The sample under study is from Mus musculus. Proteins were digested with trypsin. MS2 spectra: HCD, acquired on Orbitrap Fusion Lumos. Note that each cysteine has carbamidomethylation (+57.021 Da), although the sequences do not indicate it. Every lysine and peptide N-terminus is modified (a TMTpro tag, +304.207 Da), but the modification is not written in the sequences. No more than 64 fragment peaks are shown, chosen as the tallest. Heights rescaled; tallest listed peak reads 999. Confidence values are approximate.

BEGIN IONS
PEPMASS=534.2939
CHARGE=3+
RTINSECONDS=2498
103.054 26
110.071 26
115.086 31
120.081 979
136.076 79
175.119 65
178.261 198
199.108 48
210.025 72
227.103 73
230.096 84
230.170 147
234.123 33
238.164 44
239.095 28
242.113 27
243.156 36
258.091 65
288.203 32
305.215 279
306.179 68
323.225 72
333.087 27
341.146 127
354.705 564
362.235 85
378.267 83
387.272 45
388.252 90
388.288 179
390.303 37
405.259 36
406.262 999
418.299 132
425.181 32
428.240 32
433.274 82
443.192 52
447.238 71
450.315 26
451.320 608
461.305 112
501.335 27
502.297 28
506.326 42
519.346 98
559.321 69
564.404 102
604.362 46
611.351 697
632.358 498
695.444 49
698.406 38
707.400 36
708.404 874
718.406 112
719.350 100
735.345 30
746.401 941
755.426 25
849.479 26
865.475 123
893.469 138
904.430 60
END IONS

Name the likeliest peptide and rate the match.
TPENFPCK
Probability correct: 0.99

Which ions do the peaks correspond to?
120.081 is Imm-F | 199.108 is internal PE-CO | 227.103 is internal PE | 230.096 is internal PC-CO | 258.091 is internal PC | 305.215 is cleaved tag | 306.179 is y2++ | 341.146 is internal PEN | 354.705 is y3++ | 378.267 is a1+ | 406.262 is b1+ | 428.240 is y4++ | 451.320 is y1+ | 604.362 is a3+ | 611.351 is y2+ | 632.358 is b3+ | 708.404 is y3+ | 718.406 is a4+ | 746.401 is b4+ | 865.475 is a5+ | 893.469 is b5+

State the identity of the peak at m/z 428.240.
The peak at m/z 428.240 is assigned to y4++, which represents the last 4 residues (FPCK), charge 2+.

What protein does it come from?
Plasminogen (Plg, P20918), residues 310 to 317.

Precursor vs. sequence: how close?
+1.4 ppm, based on a calculated m/z of 534.2931.

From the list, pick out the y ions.
y1, y2, y3 and y4.